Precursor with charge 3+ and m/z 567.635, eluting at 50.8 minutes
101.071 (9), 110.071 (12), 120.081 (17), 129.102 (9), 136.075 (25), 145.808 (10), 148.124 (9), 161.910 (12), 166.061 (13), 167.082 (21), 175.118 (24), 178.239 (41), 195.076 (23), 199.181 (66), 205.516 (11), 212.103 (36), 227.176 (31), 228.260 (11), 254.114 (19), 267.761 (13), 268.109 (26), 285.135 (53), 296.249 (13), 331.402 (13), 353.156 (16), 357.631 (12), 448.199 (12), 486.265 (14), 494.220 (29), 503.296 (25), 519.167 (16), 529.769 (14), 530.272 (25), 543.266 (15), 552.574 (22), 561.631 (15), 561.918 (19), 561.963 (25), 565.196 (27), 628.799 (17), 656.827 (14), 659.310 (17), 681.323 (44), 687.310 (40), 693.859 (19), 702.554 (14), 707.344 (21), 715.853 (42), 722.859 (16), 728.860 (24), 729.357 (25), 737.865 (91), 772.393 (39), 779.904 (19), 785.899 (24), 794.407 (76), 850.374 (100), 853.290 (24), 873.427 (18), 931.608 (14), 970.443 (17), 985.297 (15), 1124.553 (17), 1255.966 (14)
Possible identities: no confident match
Precursor neutral mass: 1699.883 Da

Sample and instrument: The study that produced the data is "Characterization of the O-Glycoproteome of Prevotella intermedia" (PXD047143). Organism: Prevotella intermedia ATCC 25611 = DSM 20706. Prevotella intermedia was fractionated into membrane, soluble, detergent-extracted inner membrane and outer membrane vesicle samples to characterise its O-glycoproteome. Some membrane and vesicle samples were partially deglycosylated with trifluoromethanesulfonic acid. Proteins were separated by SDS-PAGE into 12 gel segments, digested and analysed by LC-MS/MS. Sample details: strain: ATCC 25611. Proteins were proteolysed with trypsin. The peptide ions were fragmented by HCD; the mass spectrometer was Orbitrap Fusion Lumos.